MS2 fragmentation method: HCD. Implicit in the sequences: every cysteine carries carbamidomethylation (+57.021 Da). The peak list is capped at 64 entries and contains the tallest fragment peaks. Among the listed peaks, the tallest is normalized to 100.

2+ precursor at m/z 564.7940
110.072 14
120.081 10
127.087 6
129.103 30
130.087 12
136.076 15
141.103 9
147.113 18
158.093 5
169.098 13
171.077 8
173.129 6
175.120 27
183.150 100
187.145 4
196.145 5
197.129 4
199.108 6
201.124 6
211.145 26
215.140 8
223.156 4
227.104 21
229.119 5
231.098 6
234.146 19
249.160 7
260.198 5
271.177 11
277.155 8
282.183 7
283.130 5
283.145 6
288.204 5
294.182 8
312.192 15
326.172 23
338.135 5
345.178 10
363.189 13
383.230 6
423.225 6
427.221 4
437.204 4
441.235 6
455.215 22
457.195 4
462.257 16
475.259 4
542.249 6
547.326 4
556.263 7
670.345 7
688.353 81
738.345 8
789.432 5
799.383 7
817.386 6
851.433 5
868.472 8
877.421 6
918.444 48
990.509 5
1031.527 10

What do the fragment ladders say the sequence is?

With a charge of 2+, the precursor at m/z 564.7940 amounts to 1127.573 Da as a neutral molecule.

Starting from water plus a proton (19.018), the y series reads from the C-terminus:
y1 147.113: +128.095 = K
y2 234.146: +87.033 = S
y3 363.189: +129.043 = E
y4 462.257: +99.068 = V
y6 688.353: +226.096 = maybe E + P; order not shown
y8 918.444: +230.091 = maybe E + T, or M + V; order not shown
y9 1031.527: +113.083 = L/I
From the final y ion to the full peptide (MH+): 97.05 = P

The b-ion series, read from the N-terminus, with a start of 1.007 (one proton):
b2 211.145: +210.138 = maybe L/I + P; order not shown
b3 312.192: +101.047 = T
b4 441.235: +129.043 = E

These steps get as far as PLTE{226.096}VESK, leaving the gaps open. Leu and Ile weigh the same, so both are written L.

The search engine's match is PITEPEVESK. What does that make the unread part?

226.096 = PE (calculated 226.095)
Total: 1127.571 Da calculated, 1127.573 Da from the precursor.

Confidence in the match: 0.99
Assignments:
183.150 → a2+
688.353 → y6+
918.444 → y8+
129.103 → y1-H2O+
211.145 → b2+
326.172 → int PEV
455.215 → int EPEV
227.104 → int EP
234.146 → y2+
147.113 → y1+
462.257 → y4+
312.192 → b3+
363.189 → y3+
130.087 → y1-NH3+
345.178 → y3-H2O+
1031.527 → y9+
294.182 → b3-H2O+
215.140 → int IT
670.345 → y6-H2O+
799.383 → y7-H2O+
231.098 → int TE
542.249 → int PEVES
441.235 → b4+
423.225 → b4-H2O+
199.108 → int EP-CO
201.124 → int EV-CO
229.119 → int EV
197.129 → int IT-H2O
457.195 → int TEPE
187.145 → int IT-CO